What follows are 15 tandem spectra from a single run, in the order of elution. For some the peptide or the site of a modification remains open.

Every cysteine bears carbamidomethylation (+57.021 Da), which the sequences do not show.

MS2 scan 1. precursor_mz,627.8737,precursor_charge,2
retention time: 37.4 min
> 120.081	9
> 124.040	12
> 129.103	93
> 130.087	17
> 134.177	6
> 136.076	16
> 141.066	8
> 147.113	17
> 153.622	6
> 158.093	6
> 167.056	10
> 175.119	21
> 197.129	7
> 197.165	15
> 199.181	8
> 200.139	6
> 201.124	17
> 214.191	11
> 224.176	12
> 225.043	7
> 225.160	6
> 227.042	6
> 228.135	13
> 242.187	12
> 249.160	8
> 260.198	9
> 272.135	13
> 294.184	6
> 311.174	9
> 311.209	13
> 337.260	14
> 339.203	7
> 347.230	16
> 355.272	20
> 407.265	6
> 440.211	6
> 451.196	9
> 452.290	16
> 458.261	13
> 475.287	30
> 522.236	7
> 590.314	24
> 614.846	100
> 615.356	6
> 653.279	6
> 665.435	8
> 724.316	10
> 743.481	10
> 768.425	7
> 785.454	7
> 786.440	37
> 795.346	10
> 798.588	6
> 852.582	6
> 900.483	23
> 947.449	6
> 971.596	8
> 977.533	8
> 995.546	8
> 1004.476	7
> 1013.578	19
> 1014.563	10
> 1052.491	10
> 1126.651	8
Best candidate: KLINPVN[Deamidated]QSIK 0.98
Calculated mass: 1253.7343 Da; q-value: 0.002
Peaks accounted for:
129.103,y1-H2O
130.087,y1-NH3
147.113,y1
214.191,a2
224.176,b2-H2O
225.160,b2-NH3
242.187,b2
260.198,y2
311.174,int. NPV
337.260,b3-H2O
347.230,y3
355.272,b3
452.290,b4-NH3
458.261,y4-NH3
475.287,y4
590.314,y5
665.435,b6
768.425,y7-H2O
786.440,y7
900.483,y8
977.533,b9-H2O
995.546,b9
1013.578,y9
1126.651,y10

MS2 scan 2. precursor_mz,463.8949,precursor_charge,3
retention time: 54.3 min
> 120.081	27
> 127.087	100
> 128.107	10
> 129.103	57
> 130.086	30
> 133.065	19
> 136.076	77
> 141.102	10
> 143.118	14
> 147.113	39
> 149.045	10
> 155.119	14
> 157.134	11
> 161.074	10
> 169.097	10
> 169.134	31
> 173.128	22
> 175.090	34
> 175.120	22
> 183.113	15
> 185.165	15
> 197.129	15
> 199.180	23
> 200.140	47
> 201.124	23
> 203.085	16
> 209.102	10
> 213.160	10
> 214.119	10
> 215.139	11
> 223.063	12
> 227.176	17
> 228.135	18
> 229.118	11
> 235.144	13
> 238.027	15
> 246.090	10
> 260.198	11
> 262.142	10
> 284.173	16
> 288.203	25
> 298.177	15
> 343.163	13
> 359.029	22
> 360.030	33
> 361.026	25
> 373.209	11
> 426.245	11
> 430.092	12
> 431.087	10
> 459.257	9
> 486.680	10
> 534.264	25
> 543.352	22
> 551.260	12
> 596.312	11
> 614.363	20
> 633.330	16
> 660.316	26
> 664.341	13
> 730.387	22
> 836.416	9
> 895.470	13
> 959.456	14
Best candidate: AMNIDALSM[Oxidation]AAHK with an M+1 precursor 0.85
Calculated mass: 1387.6588 Da; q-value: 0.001
Peaks accounted for:
129.103,y1-H2O
130.086,y1-NH3
147.113,y1
175.090,a2
203.085,b2
284.173,y2
426.245,y4
596.312,y6-CH4SO
660.316,y6
895.470,y9-CH4SO
959.456,y9

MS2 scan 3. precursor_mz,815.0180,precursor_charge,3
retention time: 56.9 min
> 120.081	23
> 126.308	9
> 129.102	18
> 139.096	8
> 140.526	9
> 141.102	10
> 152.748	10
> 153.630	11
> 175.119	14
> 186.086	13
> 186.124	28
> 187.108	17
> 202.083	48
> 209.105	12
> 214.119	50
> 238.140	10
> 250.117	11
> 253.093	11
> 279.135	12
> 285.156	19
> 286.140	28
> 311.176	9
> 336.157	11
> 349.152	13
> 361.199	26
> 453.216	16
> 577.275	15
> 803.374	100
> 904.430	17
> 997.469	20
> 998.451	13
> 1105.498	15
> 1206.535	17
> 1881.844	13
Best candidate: SNFVDHHDHFTNSTPESEWR with an M+1 precursor 0.90
Calculated mass: 2441.0421 Da; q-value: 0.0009
Peaks accounted for:
120.081,immonium F
175.119,y1
202.083,b2
253.093,int. DH
286.140,int. STP
349.152,b3
361.199,y2
577.275,y4
803.374,y6
904.430,y7
1105.498,y9
1206.535,y10

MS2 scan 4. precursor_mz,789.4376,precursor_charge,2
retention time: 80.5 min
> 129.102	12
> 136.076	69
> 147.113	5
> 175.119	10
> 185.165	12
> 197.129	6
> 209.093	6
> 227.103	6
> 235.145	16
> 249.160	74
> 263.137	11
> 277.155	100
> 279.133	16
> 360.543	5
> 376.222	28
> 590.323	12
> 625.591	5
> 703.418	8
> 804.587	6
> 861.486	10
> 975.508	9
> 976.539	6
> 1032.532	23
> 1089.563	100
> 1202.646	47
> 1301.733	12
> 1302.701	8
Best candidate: IYVIGGNASISQSIR 0.99
Calculated mass: 1576.8573 Da; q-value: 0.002; Termini: one end was not made by the enzyme
Peaks accounted for:
136.076,immonium Y
175.119,y1
235.145,int. YV-CO
249.160,a2
263.137,int. YV
277.155,b2
376.222,b3
590.323,y5
703.418,y6
861.486,y8
975.508,y9
1032.532,y10
1089.563,y11
1202.646,y12
1301.733,y13

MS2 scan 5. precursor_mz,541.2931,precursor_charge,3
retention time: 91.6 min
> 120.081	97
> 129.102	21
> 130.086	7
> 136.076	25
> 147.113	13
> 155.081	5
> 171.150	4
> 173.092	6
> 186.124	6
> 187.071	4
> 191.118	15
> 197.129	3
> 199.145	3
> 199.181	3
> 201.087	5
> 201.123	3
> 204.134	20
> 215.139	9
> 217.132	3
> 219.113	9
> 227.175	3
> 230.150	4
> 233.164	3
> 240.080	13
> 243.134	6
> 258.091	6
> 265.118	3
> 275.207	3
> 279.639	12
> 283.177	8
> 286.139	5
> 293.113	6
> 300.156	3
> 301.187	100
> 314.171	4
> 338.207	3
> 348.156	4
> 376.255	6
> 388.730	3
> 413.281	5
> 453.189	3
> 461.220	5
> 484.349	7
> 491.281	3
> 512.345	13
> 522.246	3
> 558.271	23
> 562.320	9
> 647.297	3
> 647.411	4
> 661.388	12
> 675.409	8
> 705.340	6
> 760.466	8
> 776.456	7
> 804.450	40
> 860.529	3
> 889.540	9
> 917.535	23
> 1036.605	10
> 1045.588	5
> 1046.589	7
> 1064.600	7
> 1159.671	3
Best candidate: no peptide assigned

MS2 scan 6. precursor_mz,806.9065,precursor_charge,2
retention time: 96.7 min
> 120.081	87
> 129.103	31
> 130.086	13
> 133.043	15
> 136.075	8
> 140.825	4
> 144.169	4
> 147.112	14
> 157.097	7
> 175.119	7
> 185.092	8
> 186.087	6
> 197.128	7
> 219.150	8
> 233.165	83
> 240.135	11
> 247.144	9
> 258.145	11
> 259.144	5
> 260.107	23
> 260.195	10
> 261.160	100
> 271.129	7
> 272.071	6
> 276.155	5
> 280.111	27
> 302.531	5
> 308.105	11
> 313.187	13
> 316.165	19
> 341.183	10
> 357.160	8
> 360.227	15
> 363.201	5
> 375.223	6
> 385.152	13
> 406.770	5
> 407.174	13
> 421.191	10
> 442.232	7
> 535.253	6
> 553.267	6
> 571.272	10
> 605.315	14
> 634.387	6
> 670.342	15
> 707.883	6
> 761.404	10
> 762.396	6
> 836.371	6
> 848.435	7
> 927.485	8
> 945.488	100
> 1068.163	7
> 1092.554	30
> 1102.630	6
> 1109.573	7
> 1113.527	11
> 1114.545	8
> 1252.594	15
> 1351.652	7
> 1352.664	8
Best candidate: IFVCFPSGVTEVEK with an M+1 precursor 0.99
Calculated mass: 1610.8014 Da; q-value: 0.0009
Peaks accounted for:
120.081,immonium F
129.103,y1-H2O
130.086,y1-NH3
133.043,immonium C(cam)
147.112,y1
157.097,int. GV
185.092,int. PS
219.150,int. FV-CO
233.165,a2
247.144,int. FV
258.145,y2-H2O
260.107,int. VC
261.160,b2
276.155,y2
280.111,int. CF-CO
308.105,int. CF
341.183,int. PSGV
360.227,b3
375.223,y3
407.174,int. FVC
442.232,int. PSGVT
571.272,int. PSGVTE
605.315,y5
761.404,y7
848.435,y8
927.485,y9-H2O
945.488,y9
1092.554,y10
1252.594,y11
1351.652,y12
1352.664,y12 iso1

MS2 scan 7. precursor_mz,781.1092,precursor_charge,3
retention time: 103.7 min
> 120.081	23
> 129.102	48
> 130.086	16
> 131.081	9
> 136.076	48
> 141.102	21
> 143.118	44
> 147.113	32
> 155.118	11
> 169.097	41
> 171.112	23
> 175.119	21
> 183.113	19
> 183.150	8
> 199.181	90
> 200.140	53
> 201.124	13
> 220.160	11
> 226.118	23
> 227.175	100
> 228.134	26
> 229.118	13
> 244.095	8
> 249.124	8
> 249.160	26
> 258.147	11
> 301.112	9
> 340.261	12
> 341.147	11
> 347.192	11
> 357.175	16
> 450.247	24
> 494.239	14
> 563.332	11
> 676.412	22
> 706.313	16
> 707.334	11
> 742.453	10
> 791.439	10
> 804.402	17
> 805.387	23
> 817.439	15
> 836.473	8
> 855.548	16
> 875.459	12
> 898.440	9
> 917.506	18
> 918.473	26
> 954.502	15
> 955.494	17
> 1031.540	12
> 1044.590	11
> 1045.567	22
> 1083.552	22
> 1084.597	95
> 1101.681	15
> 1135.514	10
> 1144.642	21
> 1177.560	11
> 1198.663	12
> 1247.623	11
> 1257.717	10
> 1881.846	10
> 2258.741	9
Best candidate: LLLPN[Deamidated]VHEQVIPAVNEATGVVK 0.85
Calculated mass: 2340.3053 Da; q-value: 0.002
Peaks accounted for:
129.102,y1-H2O
130.086,y1-NH3
147.113,y1
199.181,a2
227.175,b2
340.261,b3
357.175,int. EQV
494.239,int. VHEQ
706.313,int. PN[Deamidated]VHEQ
817.439,y8
917.506,b8
1045.567,b9
1084.597,y11
1144.642,b10
1257.717,b11

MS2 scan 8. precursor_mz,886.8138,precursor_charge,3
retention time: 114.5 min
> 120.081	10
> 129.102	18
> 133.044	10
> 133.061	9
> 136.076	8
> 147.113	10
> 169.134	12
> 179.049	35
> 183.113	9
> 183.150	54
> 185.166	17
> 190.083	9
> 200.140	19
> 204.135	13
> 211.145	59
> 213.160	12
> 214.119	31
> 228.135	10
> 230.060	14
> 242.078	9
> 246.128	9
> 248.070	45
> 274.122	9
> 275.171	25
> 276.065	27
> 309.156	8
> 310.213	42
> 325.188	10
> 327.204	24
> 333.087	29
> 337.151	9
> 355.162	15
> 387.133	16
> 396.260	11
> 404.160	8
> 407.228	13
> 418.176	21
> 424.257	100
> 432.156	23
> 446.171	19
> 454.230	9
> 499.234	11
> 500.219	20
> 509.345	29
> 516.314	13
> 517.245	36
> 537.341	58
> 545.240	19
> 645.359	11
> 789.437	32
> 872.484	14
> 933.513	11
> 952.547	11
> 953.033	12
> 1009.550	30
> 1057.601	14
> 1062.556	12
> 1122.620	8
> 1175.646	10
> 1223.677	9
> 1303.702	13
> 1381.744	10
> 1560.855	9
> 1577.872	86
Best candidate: VGN[Deamidated]CLPIVNIPVGTTIHNIELQAGK 0.95
Calculated mass: 2657.4211 Da; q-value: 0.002
Peaks accounted for:
129.102,a2
133.044,immonium C(cam)
147.113,y1
204.135,y2
275.171,y3
310.213,int. PIV
325.188,int. NIP
327.204,int. IVN
333.087,int. GN[Deamidated]C
404.160,a4
424.257,int. PIVN
432.156,b4
446.171,int. GN[Deamidated]CL
516.314,y5
517.245,a5
537.341,int. PIVNI
545.240,b5
645.359,y6
789.437,y15(2+)
872.484,y8
1009.550,y9
1057.601,y20(2+)
1122.620,y10
1223.677,y11
1381.744,y13
1560.855,y15-NH3
1577.872,y15

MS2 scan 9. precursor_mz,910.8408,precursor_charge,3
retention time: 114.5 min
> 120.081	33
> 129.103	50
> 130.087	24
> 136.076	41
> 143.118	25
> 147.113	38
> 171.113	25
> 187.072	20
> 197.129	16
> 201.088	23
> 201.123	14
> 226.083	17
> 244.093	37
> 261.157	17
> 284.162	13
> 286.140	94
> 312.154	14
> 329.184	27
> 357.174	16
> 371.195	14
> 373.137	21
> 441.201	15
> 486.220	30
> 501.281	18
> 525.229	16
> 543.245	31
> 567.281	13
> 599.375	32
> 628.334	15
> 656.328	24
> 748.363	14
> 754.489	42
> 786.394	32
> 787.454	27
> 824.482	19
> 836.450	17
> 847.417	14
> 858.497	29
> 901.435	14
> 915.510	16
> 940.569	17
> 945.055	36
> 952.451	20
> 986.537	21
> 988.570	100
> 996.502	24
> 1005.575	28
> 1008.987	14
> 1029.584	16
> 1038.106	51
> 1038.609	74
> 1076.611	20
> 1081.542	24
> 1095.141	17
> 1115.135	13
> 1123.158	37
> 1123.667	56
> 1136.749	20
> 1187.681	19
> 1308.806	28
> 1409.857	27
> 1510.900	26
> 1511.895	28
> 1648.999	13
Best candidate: no confident match

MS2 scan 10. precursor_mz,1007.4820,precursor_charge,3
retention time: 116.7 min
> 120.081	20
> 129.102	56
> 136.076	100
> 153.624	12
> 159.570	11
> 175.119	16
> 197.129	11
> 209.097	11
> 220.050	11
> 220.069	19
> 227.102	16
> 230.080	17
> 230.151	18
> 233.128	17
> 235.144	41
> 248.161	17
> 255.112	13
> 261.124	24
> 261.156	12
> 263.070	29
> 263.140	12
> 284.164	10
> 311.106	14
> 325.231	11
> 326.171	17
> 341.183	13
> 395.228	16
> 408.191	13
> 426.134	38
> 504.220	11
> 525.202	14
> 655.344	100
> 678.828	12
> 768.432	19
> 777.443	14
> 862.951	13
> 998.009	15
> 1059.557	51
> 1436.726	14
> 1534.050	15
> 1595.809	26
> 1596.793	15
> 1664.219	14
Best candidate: VYM[Oxidation]DYAATTYTKPEVLEEMIPYFTK with an M+1 precursor 0.90
Calculated mass: 3018.4283 Da; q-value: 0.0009
Peaks accounted for:
120.081,immonium F
129.102,y1-H2O
136.076,immonium Y
227.102,int. PE
230.151,y2-H2O
233.128,int. PY-CO
235.144,a2
248.161,y2
261.124,int. PY
263.070,int. M[Oxidation]D
263.140,b2
311.106,int. YM[Oxidation]
326.171,int. PEV
395.228,y3
408.191,int. PYF
426.134,int. YM[Oxidation]D
525.202,b4
655.344,y5
768.432,y6
1595.809,y13

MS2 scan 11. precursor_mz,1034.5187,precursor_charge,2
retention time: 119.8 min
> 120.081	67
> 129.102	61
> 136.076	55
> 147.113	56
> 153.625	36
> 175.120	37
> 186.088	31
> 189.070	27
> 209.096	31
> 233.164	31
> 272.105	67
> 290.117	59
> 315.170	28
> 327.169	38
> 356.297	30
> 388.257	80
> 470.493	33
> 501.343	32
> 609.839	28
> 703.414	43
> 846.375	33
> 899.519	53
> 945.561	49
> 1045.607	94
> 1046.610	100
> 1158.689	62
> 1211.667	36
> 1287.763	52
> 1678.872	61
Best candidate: GMTVGSSCGAITGALMALGAIK with an M+2 precursor 0.90
Calculated mass: 2065.0370 Da; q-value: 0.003
Peaks accounted for:
129.102,y1-H2O
147.113,y1
189.070,b2
272.105,b3-H2O
290.117,b3
388.257,y4
501.343,y5
703.414,y7
1045.607,y11
1046.610,y11 iso1
1158.689,y12

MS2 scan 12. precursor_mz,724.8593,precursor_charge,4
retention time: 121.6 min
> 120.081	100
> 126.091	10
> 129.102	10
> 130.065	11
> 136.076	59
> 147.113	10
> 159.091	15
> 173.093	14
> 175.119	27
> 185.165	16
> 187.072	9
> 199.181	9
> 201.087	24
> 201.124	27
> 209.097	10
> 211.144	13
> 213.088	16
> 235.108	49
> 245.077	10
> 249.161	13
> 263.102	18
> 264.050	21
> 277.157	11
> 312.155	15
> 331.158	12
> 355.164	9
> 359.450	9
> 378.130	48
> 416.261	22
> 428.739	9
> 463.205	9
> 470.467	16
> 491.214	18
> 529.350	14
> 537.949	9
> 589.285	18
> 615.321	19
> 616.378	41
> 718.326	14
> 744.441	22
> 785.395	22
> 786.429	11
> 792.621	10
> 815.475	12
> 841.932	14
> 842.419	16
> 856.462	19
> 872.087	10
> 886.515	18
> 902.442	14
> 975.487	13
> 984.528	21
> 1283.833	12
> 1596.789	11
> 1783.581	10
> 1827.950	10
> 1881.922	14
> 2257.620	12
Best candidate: EALYIVEQGFATAEEVDKAIEYGHGR with an M+1 precursor 0.60
Peaks accounted for:
120.081,immonium F
136.076,immonium Y
173.093,a2
175.119,y1
201.087,b2
589.285,y5
718.326,y6
902.442,y8

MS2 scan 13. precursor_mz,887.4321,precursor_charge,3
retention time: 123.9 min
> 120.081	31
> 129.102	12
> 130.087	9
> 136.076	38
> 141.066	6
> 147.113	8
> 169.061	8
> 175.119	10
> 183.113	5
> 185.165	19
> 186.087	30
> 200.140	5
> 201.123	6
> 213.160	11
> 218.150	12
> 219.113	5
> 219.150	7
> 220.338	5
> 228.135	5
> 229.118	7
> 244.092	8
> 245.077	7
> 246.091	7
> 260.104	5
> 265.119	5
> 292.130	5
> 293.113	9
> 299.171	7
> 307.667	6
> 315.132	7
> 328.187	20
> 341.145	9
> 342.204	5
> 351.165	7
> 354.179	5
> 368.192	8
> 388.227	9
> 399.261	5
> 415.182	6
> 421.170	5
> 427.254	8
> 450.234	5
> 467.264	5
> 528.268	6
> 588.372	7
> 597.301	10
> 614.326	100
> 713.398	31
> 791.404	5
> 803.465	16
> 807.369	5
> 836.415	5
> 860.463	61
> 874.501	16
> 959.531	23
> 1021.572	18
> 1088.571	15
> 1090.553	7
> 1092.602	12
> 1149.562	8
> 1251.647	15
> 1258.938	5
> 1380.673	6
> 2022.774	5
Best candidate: LVDVYNSLMNMQYEVFVPENVR with an M+1 precursor 0.60; else LVDVYNSLMNMQ[Deamidated]YEVFVPENVR 0.35
Deamidation and a 13C precursor both add about 1 Da.
Peaks accounted for under the best match:
120.081,immonium F
136.076,immonium Y
175.119,y1
183.113,int. SL-H2O
185.165,a2
201.123,int. SL
213.160,b2
229.118,int. EV
244.092,int. EN
246.091,int. MN
260.104,int. MQ
265.119,int. YE-CO
292.130,int. QY
293.113,int. YE
307.667,y5(2+)
328.187,b3
341.145,int. PEN
388.227,y3
399.261,a4
421.170,int. QYE
427.254,b4
597.301,y5-NH3
614.326,y5
713.398,y6
860.463,y7
959.531,y8
1088.571,y9
1149.562,b10
1251.647,y10

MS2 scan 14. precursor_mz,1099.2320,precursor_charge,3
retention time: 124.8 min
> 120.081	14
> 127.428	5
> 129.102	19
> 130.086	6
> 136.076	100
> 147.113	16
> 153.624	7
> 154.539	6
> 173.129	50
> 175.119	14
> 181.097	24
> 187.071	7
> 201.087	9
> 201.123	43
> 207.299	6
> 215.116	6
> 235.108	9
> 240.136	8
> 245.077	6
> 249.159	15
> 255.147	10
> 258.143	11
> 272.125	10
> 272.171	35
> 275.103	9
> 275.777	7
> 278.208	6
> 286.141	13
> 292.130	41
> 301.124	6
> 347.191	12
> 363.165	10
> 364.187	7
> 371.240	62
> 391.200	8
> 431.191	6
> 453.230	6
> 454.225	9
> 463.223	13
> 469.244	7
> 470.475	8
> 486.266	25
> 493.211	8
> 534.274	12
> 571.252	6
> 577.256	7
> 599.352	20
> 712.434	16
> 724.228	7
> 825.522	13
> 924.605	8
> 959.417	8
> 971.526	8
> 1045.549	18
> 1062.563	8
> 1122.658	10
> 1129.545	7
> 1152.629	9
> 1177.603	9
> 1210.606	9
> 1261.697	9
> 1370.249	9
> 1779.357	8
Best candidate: TVYQAEALDSFLNANDNKIDM[Oxidation]VLLIDVPR with an M+2 precursor 0.80
Peaks accounted for:
120.081,immonium F
136.076,immonium Y
173.129,a2
175.119,y1
201.087,int. AE
201.123,b2
235.108,int. SF
255.147,y2-NH3
272.125,int. AEA
272.171,y2
292.130,int. YQ
363.165,int. YQA
364.187,b3
371.240,y3
391.200,int. VYQ
469.244,y4-NH3
486.266,y4
599.352,y5
712.434,y6
825.522,y7
1122.658,y10-CH4SO

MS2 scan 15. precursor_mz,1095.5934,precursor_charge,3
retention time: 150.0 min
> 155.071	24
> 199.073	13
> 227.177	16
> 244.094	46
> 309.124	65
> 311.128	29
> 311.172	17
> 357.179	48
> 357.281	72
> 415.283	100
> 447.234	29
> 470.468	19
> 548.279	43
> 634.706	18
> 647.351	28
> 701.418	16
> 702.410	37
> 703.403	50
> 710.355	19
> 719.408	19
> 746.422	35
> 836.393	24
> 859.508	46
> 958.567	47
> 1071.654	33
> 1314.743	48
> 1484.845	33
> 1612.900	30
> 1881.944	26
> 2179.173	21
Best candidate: ENIIQTEPM[Oxidation]VAIDTVGAGINEIVIVVTGSGAR with an M+2 precursor 0.85
Calculated mass: 3281.7177 Da; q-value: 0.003
Peaks accounted for:
227.177,int. II
244.094,b2
357.179,b3
447.234,y5
548.279,y6
647.351,y7
746.422,y8
859.508,y9
958.567,y10
1071.654,y11
1314.743,y13
1484.845,y15
1612.900,y17

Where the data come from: A chain-elongating enrichment culture dominated by Clostridium kluyveri was grown in batch bioreactors with ethanol as the only substrate (or with added acetate or butyrate) to test whether the catabolic stoichiometry shifts, for example to direct ethanol-to-hexanoate conversion. Whole-cell shotgun proteomics compared biomass from the inoculum with samples taken at the start of later metabolic phases of the ethanol-only batch, each injected in technical replicate. Sample details: organism: Clostridium kluyveri-dominated enrichment culture; material: cell pellet; medium: mineral medium. Cleavage enzyme: trypsin. The instrument was Q Exactive, and the fragmentation method was HCD.